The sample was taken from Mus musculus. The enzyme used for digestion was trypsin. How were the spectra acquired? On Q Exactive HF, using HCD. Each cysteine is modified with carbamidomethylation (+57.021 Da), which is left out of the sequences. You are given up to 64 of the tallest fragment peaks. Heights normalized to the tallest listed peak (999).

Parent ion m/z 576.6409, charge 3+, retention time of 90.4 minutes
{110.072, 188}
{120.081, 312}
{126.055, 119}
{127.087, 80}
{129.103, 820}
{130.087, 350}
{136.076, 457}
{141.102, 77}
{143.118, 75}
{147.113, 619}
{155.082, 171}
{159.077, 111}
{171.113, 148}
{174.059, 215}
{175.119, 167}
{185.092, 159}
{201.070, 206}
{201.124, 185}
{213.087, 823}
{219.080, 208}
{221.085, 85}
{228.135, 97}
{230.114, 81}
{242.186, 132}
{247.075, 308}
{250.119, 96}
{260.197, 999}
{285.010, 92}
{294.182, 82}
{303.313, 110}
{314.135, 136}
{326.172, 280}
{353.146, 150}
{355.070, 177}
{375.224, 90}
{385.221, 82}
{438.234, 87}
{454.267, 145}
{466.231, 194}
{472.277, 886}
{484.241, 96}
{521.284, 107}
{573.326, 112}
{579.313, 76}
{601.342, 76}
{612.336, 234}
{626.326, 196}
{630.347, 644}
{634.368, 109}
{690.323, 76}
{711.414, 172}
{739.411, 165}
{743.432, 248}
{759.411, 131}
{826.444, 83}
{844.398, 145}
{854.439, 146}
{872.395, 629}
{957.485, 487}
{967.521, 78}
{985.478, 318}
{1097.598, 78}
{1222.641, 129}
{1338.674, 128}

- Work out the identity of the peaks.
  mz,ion
147.113,y1 +K
260.197,y2 +L
375.224,y3 +D
472.277,y4 +P
573.326,y5 +T
630.347,y6 +G
743.432,y7 +L
247.075,b2 +MD
872.395,b8
985.478,b9 +L
129.103,y1-18
130.087,y1-17
242.186,y2-18
454.267,y4-18
612.336,y6-18
484.241,b9-18(2+)
219.080,a2
844.398,a8
957.485,a9
127.087,int. PG-28
143.118,int. GL-28
155.082,int. PG
159.077,int. GT
171.113,int. GL
185.092,int. SP
213.087,int. PD
314.135,int. TPD
326.172,int. PDL
385.221,int. IDR

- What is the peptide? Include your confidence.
  MDIDRSPGLLGTPDLK
How sure: confident, 99%
Next best: none in contention

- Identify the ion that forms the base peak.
  m/z 260.197 corresponds to y2, i.e. the last 2 residues (LK), charge 1+.

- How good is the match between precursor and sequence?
  The deviation from the calculated m/z of 576.6381 is +4.9 ppm.

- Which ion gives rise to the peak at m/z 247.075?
  The signal at m/z 247.075 corresponds to b2, namely the first 2 residues (MD), charge 1+.

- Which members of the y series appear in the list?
  y1, y2, y3, y4, y5, y6 and y7.